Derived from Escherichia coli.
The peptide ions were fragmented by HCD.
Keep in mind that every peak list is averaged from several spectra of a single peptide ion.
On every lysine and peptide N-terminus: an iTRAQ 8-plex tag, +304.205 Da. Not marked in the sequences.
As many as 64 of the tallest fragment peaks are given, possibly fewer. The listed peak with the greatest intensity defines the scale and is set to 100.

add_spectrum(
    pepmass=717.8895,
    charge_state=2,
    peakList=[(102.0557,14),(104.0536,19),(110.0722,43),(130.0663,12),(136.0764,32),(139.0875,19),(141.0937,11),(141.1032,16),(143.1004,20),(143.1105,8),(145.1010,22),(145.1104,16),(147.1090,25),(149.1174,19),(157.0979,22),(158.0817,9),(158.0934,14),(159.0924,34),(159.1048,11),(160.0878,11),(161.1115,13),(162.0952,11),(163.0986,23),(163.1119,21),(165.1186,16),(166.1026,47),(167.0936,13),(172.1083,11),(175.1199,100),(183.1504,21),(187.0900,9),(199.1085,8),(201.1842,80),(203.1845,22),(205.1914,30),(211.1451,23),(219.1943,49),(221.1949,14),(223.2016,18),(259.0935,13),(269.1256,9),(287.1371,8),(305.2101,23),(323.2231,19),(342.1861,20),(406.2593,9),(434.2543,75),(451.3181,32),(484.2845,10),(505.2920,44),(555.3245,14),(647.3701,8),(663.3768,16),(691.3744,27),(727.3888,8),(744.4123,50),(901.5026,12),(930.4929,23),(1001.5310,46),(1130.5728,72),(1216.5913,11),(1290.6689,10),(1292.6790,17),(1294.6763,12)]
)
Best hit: EAWPLMVER, 99%
Calculated mass: 1433.7644 Da; Share of listed intensity explained: 36%; Taxon: Escherichia coli
Fragment matches: 102.0557 [immonium E]; 104.0536 [immonium M]; 158.0934 [y1-NH3]; 159.0924 [immonium W]; 175.1199 [y1]; 287.1371 [y2-NH3]; 305.2101 [whole tag]; 342.1861 [internal-PLM]; 406.2593 [a1]; 434.2543 [b1]; 505.2920 [b2]; 663.3768 [a3]; 691.3744 [b3]; 727.3888 [y6-NH3]; 744.4123 [y6]; 901.5026 [b5]; 930.4929 [y7]; 1001.5310 [y8]